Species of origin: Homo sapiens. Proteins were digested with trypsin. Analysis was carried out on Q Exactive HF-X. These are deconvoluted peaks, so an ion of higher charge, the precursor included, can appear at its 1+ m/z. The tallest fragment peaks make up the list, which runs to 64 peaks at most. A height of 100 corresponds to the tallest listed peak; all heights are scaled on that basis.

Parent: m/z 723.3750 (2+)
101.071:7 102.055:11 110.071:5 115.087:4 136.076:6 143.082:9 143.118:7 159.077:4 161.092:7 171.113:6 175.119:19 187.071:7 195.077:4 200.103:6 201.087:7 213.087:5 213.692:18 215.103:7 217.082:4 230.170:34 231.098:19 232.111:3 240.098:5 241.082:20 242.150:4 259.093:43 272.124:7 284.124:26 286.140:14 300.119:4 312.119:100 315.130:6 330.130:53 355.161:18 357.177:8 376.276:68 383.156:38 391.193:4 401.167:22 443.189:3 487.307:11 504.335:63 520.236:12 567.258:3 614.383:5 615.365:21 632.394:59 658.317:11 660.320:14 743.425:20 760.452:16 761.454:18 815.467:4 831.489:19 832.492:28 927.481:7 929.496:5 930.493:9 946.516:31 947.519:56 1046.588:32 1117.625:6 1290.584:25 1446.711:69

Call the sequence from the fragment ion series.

The precursor appears at m/z 723.3750 with charge 2+; its neutral mass is 1444.735 Da.

y series, C-terminal residue first, counted from water plus a proton (19.018):
y1 376.276: +357.258 = K(+229.16)
y2 504.335: +128.059 = Q
y3 632.394: +128.059 = Q
y4 760.452: +128.058 = Q
y5 831.489: +71.037 = A
y6 946.516: +115.027 = D
Delta mass, final y ion to intact peptide (MH+): 499.23 = residues left unassigned

b ladder, read from the N-terminal end, beginning with a proton (1.007):
b2 259.093: +258.086 = maybe E + E
b3 330.130: +71.037 = A
b4 401.167: +71.037 = A

From b 401.167, y 946.516 and the neutral mass: 99.07 = V

Putting the steps together: [258.086 Da]AAVDAQQQK(+229.16). This is not a full sequence.

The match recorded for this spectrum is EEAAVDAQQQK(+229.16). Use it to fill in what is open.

258.086: EE, 258.085 by calculation
The peptide's calculated mass is 1444.736 Da.

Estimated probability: 99%
Matched peaks: 101.071 (immonium Q) | 102.055 (a1) | 115.087 (int AA-CO) | 143.082 (int AA) | 143.118 (int AV-CO) | 159.077 (int DA-CO) | 171.113 (int AV) | 187.071 (int DA) | 200.103 (int AQ) | 201.087 (int EA) | 215.103 (int VD) | 230.170 (tag ion) | 231.098 (a2) | 241.082 (b2-H2O) | 242.150 (int AAV) | 259.093 (b2) | 272.124 (int EAA) | 286.140 (int AVD) | 312.119 (b3-H2O) | 315.130 (int DAQ) | 330.130 (b3) | 357.177 (int AAVD) | 376.276 (y1) | 383.156 (b4-H2O) | 401.167 (b4) | 443.189 (int DAQQ) | 487.307 (y2-NH3) | 504.335 (y2) | 614.383 (y3-H2O) | 615.365 (y3-NH3) | 632.394 (y3) | 743.425 (y4-NH3) | 760.452 (y4) | 831.489 (y5) | 929.496 (y6-NH3) | 946.516 (y6)